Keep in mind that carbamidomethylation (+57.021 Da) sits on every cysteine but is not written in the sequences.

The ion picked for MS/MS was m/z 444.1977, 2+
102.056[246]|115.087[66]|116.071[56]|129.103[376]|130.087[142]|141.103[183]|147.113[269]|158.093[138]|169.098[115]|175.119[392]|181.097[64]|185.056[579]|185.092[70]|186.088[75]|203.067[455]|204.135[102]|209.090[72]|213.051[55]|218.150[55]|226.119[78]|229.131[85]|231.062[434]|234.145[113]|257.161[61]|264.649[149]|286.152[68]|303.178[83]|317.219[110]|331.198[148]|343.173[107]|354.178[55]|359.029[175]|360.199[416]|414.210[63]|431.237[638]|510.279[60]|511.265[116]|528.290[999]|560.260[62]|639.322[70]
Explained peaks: [(175.119, "y1 +R"), (303.178, "y3 +GA"), (360.199, "y4 +G"), (431.237, "y5 +A"), (528.290, "y6 +P"), (264.649, "y6++"), (231.062, "b2 +DD"), (158.093, "y1-NH3"), (229.131, "y2-NH3"), (286.152, "y3-NH3"), (343.173, "y4-NH3"), (414.210, "y5-NH3"), (511.265, "y6-NH3"), (639.322, "y7-H2O"), (213.051, "b2-H2O"), (203.067, "a2"), (141.103, "int(PA-CO)"), (169.098, "int(PA)"), (186.088, "int(AGG)"), (226.119, "int(PAG)"), (354.178, "int(PAGGA)"), (102.056, "imm(E)")]
Matches:
- DDEPAGGAR [high, 99%]
Modified residues: none
Precursor mass error: +3.1 ppm
Share of listed intensity explained: 66%
Bond coverage: 6 of 8
Measured neutral mass: 886.381 Da
Order not shown by the fragments: G7-A8

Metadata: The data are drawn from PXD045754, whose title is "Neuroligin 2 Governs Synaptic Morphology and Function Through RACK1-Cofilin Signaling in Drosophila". Material from Drosophila melanogaster was analysed. Digestion: trypsin. Instrument used: Q Exactive. Fragmentation used: HCD.